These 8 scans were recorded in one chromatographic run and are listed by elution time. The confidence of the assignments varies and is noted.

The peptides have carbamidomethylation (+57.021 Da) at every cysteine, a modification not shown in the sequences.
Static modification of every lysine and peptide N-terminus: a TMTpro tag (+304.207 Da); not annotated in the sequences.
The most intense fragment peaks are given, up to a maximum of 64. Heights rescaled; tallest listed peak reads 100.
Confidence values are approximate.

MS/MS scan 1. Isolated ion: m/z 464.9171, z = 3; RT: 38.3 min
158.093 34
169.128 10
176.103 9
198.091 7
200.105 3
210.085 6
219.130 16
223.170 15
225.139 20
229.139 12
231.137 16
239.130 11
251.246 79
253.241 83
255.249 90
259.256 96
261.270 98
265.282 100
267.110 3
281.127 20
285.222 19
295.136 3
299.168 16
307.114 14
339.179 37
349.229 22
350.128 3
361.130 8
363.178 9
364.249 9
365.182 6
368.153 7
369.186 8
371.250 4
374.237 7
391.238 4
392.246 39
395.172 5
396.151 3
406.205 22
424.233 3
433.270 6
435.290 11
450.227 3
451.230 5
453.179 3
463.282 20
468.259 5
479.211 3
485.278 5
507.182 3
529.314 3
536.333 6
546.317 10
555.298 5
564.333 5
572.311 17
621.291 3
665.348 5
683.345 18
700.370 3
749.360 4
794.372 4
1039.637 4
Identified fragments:
485.28 → y5
572.31 → y6 +S
700.37 → y7 +Q
392.25 → b1 +S
463.28 → b2 +A
564.33 → b3 +T
158.09 → y1-NH3
468.26 → y5-NH3
683.35 → y7-NH3
406.21 → y8-H2O++
546.32 → b3-H2O
364.25 → a1
435.29 → a2
536.33 → a3
Call: SATEQSGT[-18.0106]GIR [likely, 80%]
Observed mass: 1391.729 Da

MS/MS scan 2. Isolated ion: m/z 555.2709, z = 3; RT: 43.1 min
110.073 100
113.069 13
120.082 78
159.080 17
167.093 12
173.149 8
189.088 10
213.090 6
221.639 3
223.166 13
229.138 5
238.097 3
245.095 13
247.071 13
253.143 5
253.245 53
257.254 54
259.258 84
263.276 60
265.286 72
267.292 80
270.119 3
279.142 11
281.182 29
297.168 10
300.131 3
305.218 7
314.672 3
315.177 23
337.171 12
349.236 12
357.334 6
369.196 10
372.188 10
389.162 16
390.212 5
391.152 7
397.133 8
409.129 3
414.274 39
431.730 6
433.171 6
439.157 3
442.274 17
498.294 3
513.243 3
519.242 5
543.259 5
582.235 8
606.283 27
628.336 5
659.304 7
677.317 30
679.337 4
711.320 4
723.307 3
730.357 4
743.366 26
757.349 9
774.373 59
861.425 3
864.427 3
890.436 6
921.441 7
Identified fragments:
390.21 → y3 +TNR
519.24 → y4 +E
606.28 → y5 +S
677.32 → y6 +A
774.37 → y7 +P
921.44 → y8 +F
442.27 → b1 +H
221.64 → b1++
628.34 → b3 +GE
314.67 → b3++
743.37 → b4 +D
372.19 → b4++
890.44 → b5 +F
659.30 → y6-H2O
757.35 → y7-NH3
414.27 → a1
110.07 → imm H
120.08 → imm F
Call: HGEDFPASETNR [near certain, 99%]
Share of listed intensity explained: 37%
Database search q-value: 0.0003
Taxon: Cricetulus griseus
Observed mass: 1662.791 Da
Order not shown by the fragments: G2-E3, T10-R12

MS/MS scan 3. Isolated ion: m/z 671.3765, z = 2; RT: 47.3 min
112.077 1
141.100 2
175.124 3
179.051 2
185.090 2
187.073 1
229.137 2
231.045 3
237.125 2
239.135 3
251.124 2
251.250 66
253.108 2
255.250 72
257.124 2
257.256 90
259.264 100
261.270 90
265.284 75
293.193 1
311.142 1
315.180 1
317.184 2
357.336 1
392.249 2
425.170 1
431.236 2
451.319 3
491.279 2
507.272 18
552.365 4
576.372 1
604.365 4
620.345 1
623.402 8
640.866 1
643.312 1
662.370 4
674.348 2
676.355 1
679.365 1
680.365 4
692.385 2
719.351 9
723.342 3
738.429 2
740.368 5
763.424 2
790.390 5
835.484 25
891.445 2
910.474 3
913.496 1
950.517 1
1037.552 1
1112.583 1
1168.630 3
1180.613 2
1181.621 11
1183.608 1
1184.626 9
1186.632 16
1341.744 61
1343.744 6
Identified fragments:
451.32 → y1 +K
552.37 → y2 +T
623.40 → y3 +A
738.43 → y4 +D
835.48 → y5 +P
950.52 → y6 +D
392.25 → b1 +S
507.27 → b2 +D
719.35 → b4 +PD
790.39 → b5 +A
891.45 → b6 +T
662.37 → parent-H2O++
1341.74 → parent
Call: SDPDATK [very likely, 90%]
Share of listed intensity explained: 19%
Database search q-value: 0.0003
Taxon: Cricetulus griseus
Observed mass: 1340.738 Da
Order not shown by the fragments: none

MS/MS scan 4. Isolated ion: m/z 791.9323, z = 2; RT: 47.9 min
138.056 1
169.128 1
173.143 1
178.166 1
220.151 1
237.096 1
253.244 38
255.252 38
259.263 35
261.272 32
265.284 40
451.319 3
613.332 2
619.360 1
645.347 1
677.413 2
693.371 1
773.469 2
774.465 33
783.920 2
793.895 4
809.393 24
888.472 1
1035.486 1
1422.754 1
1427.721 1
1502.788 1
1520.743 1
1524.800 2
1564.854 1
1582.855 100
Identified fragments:
451.32 → y1 +K
677.41 → y3 +PE
774.47 → y4 +P
809.39 → b5
1582.86 → parent
Call: SSSQDPPEK [toss-up, 45%]
Observed mass: 1581.850 Da

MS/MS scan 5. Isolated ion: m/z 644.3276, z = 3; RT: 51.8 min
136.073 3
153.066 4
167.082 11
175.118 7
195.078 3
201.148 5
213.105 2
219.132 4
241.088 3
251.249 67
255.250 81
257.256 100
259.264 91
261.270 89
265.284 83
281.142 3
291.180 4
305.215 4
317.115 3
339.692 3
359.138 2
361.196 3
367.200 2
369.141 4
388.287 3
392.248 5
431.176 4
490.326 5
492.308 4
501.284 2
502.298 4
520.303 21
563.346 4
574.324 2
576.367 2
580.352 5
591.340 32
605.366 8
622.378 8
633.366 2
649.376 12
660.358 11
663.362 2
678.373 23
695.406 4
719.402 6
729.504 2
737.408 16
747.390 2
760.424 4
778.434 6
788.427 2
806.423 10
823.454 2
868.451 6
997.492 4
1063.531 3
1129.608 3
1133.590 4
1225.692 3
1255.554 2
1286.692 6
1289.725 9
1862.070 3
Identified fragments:
622.38 → y3 +GKN
737.41 → y4 +D
868.45 → y5 +M
997.49 → y6 +E
392.25 → b1 +S
520.30 → b2 +Q
591.34 → b3 +A
678.37 → b4 +S
806.42 → b5 +Q
1063.53 → b7 +QE
719.40 → y4-H2O
502.30 → b2-H2O
660.36 → b4-H2O
788.43 → b5-H2O
492.31 → a2
563.35 → a3
778.43 → a5
305.22 → tag ion
Call: SQASQQEMDGKN [near certain, 99%]
Share of listed intensity explained: 20%
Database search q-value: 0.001
Observed mass: 1929.961 Da
Order not shown by the fragments: G10-N12

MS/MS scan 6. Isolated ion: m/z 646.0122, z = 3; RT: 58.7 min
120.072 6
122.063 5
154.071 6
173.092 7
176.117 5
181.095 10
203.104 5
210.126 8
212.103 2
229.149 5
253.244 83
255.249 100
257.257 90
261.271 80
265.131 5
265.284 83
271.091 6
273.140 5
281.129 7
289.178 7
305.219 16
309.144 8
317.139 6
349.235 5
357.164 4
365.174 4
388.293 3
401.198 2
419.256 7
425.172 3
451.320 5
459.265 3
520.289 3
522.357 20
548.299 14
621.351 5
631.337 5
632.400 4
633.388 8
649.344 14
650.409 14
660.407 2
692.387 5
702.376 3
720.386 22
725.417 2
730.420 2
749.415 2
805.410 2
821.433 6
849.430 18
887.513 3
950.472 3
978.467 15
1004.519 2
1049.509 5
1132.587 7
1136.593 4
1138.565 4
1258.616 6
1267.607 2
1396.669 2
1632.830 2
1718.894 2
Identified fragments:
451.32 → y1 +K
522.36 → y2 +A
650.41 → y3 +Q
887.51 → y6 +GT[-18.0106]P
419.26 → b1 +N
548.30 → b2 +E
649.34 → b3 +T
720.39 → b4 +A
849.43 → b5 +E
978.47 → b6 +E
1049.51 → b7 +A
632.40 → y3-H2O
633.39 → y3-NH3
631.34 → b3-H2O
702.38 → b4-H2O
1396.67 → b11-H2O
621.35 → a3
692.39 → a4
821.43 → a5
950.47 → a6
Call: NETAEEAGT[-18.0106]PQAK [very likely, 85%]
Share of listed intensity explained: 22%
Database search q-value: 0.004
Observed mass: 1935.015 Da
Order not shown by the fragments: G8-P10

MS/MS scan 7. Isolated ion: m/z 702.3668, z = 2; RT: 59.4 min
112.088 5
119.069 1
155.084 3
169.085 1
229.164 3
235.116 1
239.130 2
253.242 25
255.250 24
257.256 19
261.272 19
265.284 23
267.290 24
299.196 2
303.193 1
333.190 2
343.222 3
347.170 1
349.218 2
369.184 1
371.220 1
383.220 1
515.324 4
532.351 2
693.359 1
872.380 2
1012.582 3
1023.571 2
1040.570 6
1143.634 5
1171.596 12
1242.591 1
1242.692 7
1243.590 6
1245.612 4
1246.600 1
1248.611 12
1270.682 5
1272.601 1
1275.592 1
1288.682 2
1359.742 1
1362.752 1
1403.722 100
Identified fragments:
872.38 → y8
532.35 → b2 +AR
1040.57 → b7
1270.68 → b9 +MV
515.32 → b2-NH3
1023.57 → b7-NH3
1012.58 → a7
1242.69 → a9
693.36 → parent-H2O++
1403.72 → parent
112.09 → imm R-NH3
Call: ARPPGQEMVD [likely, 65%]
Observed mass: 1402.719 Da

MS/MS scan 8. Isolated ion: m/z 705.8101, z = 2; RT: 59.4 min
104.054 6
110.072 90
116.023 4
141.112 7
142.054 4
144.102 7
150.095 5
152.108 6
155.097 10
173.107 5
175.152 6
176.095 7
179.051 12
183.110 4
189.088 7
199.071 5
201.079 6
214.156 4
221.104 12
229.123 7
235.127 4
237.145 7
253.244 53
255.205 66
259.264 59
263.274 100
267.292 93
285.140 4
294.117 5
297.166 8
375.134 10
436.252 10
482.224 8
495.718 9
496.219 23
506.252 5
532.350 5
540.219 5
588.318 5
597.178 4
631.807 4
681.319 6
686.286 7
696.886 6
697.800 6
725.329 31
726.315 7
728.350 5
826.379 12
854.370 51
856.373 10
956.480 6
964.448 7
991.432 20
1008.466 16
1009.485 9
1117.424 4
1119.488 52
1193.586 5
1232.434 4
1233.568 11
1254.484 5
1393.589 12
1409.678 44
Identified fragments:
179.05 → y1 +C
686.29 → y5
436.25 → b1 +M
725.33 → b3 +CE
854.37 → b4 +E
991.43 → b5 +H
496.22 → b5++
1119.49 → b6 +Q
540.22 → y4-NH3
826.38 → a4
104.05 → imm M
110.07 → imm H
Call: MCEEHQLC [very likely, 95%]
Share of listed intensity explained: 31%
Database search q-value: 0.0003
Observed mass: 1409.606 Da
Order not shown by the fragments: C2-E3

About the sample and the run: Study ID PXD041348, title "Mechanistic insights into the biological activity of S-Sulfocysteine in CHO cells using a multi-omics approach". Derived from Cricetulus griseus. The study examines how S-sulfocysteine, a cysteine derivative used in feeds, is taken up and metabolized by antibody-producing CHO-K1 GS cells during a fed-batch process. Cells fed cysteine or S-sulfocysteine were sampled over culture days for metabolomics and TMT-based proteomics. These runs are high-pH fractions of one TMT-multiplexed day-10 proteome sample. Conditions of this sample: run type: fraction series; strain: CHO-K1 GS; material: cells; extract: tryptic peptides, high pH reversed-phase fraction; fraction: fraction 1. Proteins were digested with trypsin. Instrument used: timsTOF Pro.